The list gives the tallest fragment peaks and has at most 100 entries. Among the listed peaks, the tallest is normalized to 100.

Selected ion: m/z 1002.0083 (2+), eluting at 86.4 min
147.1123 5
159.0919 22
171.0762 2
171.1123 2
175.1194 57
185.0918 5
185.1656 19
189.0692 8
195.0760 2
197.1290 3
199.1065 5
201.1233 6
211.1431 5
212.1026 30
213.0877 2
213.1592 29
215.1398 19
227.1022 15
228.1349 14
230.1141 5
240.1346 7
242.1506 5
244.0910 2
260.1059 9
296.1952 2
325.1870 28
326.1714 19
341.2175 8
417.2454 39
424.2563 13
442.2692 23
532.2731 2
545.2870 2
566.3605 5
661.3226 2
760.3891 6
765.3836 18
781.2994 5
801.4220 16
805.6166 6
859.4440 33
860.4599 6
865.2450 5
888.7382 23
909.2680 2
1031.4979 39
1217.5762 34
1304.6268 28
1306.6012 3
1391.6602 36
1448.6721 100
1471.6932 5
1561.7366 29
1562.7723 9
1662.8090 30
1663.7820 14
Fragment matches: y_1 175.1194, y_3 417.2454, y_4 532.2731, y_5 661.3226, y_6 760.3891, y_7 859.4440, y_9 1031.4979, y_10 1217.5762, y_11 1304.6268, y_12 1391.6602, y_13 1448.6721, y_14 1561.7366, y_15 1662.8090, b_2 213.1592, b_3 341.2175, b_4 442.2692, b_4-H2O 424.2563, a_2 185.1656, internal LG 171.1123, internal TL-H2O 197.1290, internal QT-H2O 212.1026, internal TL 215.1398, internal QT 230.1141, internal LQ 242.1506, imm W 159.0919
Potential peptides:
* VLQTLGSSWGDVVEDLER 99%
Mods: none | Error: +0.7 ppm | Share of listed intensity explained: 70% | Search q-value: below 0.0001

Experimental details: Sample: Arabidopsis thaliana. Conditions of this sample: strain: Col-0; material: roots; treatment: naphthyl acetic acid; dose: 5 µM; time: 3 days after treatment (17 days growth); medium: 0.3x Murashige and Skoog, 1% sucrose, liquid; extract: anti-GFP co-immunoprecipitation of crosslinked microsomes. Digest: trypsin. Instrument used: Q Exactive.